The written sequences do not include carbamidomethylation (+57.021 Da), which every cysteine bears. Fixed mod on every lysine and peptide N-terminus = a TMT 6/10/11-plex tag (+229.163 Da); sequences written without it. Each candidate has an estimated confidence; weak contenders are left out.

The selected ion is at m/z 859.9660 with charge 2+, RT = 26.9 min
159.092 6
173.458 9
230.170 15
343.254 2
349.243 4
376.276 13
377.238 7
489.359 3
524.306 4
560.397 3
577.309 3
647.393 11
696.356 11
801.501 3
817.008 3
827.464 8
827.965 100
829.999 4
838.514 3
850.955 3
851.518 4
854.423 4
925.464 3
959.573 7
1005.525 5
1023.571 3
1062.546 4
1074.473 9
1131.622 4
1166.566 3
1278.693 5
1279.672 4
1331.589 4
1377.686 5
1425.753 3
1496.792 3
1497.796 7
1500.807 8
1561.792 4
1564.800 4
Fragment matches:
- 230.170: whole tag
- 349.243: a_1
- 376.276: y_1
- 377.238: b_1
- 489.359: y_2
- 524.306: b_2
- 560.397: y_3
- 696.356: b_4
- 801.501: y_6-CH4SO
- 827.965: precursor-CH4SO++
- 850.955: precursor-H2O++
- 854.423: b_6
- 925.464: b_7
- 959.573: y_8-CH4SO
- 1023.571: y_8
- 1131.622: y_10-CH4SO
- 1166.566: b_10-CH4SO
- 1278.693: y_11-CH4SO
Rank 1: FFGDSAASM(ox)AIK
Probability correct: 0.99
Also possible: none found
PTMs: oxidation on M9; Chemical formula: C72[13C]8H125N15[15N]2O22S; Theoretical neutral mass: 1717.9115 Da; Precursor error: +3.5 ppm; Matched intensity: 64%; Backbone bonds with an ion: 8 of 11; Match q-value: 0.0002; From protein: Hypoxia up-regulated protein 1 (HYOU1, Q9Y4L1); Position in protein: 80-91; Neutral mass: 1717.917 Da; Residues whose order the peaks leave open: G3-D4, S5-A6, S8-M9

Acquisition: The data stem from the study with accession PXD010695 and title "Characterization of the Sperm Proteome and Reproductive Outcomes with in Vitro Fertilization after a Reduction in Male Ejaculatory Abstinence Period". The sample analysed here came from Homo sapiens. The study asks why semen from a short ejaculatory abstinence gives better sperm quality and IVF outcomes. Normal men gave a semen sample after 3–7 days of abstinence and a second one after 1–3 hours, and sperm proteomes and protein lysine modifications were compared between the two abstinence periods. Protease for the digest: trypsin. Tandem mass spectra were obtained on Orbitrap Fusion by means of HCD fragmentation.